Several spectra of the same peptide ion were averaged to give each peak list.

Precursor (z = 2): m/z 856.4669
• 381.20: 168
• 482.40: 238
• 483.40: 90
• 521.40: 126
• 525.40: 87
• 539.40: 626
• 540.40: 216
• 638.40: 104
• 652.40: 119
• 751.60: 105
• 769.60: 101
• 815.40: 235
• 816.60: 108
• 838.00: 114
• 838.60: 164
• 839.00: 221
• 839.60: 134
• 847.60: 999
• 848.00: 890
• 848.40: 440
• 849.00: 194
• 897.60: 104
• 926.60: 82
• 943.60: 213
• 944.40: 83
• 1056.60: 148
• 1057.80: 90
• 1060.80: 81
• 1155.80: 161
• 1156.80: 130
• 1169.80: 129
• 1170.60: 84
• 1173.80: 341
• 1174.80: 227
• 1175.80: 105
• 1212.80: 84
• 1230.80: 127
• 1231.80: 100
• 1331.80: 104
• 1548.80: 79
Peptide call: TAAGEIILQYLGTSFK
Confidence: almost certain, 99%
Alternative assignments: n/a
Modifications: none; Theoretical neutral mass: 1710.9192 Da; Intensity explained: 69%; Cleavages seen: 8 of 15; Order not shown by the fragments: T1-I6, S14-K16
Annotation:
  847.60 p-H2O^2
  539.40 y5
  1173.80 b11
  482.40 y4
  815.40 y7
  1174.80 b11 13C
  540.40 y5 13C
  943.60 y8
  381.20 y3
  1155.80 b11-H2O
  1056.60 y9
  1156.80 b11-H2O 13C
  1169.80 y10
  1230.80 b12
  521.40 y5-H2O
  652.40 y6
  816.60 y7 13C
  751.60 b8-H2O
  638.40 b7-H2O
  1331.80 b13
  897.60 b9
  769.60 b8
  1231.80 b12 13C
  483.40 y4 13C
  525.40 b6-H2O
  1212.80 b12-H2O
  944.40 y8 13C
  926.60 y8-NH3
  1060.80 b10
  1548.80 b15-NH3

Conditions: The sample under study is from Danio rerio. The fragments were produced by CID. Fragment m/z values are accurate only to about 0.5.